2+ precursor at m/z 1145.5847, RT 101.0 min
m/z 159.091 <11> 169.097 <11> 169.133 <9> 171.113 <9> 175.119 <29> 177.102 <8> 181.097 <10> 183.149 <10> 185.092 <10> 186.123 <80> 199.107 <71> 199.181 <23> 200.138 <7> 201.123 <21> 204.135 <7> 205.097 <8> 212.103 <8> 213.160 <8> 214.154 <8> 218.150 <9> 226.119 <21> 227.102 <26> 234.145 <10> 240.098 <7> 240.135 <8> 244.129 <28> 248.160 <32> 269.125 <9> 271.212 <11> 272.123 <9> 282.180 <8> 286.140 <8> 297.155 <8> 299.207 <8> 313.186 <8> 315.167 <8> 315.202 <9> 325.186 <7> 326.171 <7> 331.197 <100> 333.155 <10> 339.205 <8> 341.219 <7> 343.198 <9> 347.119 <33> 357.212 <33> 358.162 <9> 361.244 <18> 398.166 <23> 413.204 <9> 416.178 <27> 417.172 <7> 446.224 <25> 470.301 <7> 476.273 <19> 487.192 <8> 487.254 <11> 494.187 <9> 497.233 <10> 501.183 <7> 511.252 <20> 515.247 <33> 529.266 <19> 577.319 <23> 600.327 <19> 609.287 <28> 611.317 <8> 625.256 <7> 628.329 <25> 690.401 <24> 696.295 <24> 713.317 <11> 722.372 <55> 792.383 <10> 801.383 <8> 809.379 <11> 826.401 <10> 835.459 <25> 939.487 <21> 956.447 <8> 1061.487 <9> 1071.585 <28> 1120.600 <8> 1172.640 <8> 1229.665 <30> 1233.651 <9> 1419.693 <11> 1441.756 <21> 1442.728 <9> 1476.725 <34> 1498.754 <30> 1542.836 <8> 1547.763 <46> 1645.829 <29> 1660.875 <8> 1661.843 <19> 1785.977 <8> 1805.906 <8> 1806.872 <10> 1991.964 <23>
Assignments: 248.160 y2; 361.244 y3; 476.273 y4; 577.319 y5; 690.401 y6; 1071.585 y10; 1172.640 y11; 1229.665 y12; 1441.756 y14; 1498.754 y15; 1645.829 y16; 1805.906 y17; 1991.964 y18; 186.123 b1; 299.207 b2; 792.383 b5; 1061.487 b8; 282.180 b2-NH3; 956.447 b17-H2O++; 271.212 a2; 269.125 int GPN; 325.186 int PNI; 341.219 int NIL; 417.172 int FGPD; 494.187 int WC(cam)F; 159.091 immonium W
Best candidate: (cam)-KIWC(cam)FGPDGTGPNILTDITK (confidence 75%) or K(cam)IWC(cam)FGPDGTGPNILTDITK (confidence 10%)
The site of the modification is ambiguous.
From protein: Elongation factor 2 (EEF2, P13639); Measured neutral mass: 2289.155 Da

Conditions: The material is from Homo sapiens. The sample: strain: UM-UC-3; material: cultured cells; genotype: empty vector control; health: urothelial carcinoma; medium: DMEM GlutaMAX with 10% fetal calf serum. Digestion enzyme: trypsin. Instrument = Q Exactive; fragmentation = HCD.